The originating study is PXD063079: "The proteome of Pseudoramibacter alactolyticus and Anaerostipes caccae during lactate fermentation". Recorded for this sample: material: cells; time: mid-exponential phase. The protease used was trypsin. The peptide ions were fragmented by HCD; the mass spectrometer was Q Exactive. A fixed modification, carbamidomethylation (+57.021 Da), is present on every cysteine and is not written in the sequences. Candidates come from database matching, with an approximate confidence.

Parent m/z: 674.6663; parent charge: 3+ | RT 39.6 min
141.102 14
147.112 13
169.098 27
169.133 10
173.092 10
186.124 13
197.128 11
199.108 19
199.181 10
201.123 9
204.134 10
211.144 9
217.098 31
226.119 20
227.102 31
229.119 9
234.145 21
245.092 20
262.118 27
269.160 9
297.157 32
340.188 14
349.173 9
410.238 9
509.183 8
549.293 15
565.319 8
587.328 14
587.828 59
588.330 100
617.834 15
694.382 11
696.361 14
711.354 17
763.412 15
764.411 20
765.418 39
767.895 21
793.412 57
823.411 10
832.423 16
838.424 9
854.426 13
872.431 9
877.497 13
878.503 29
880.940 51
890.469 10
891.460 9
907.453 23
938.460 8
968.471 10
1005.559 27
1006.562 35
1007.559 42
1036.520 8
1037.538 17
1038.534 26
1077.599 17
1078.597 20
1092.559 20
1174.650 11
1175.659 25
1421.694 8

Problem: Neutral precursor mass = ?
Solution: Subtract 1.00728 from the m/z and multiply the result by 3: 2020.977 Da.

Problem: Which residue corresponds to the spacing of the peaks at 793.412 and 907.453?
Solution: The distance between the peaks is 114.041, which fits the residue mass of asparagine (N), 114.043.

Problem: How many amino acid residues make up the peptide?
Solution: The peptide is 18 residues long.

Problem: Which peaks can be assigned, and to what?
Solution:
147.112: y1+
234.145: y2+
245.092: b2-NH3+
262.118: b2+
340.188: internal PEL
349.173: y3+
549.293: y5+
696.361: y6+
711.354: y13++
767.895: y14++
793.412: y7+
823.411: y15-H2O++
832.423: y15++
872.431: y16-NH3++
880.940: y16++
907.453: y8+
938.460: b17++
1092.559: y10+
1421.694: y13+

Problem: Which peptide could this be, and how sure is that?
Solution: FNPELAEEGKNPFSLDSK
Probability correct: 99%
Not ruled out: none

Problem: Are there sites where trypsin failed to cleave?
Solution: Missed after K10; count 1.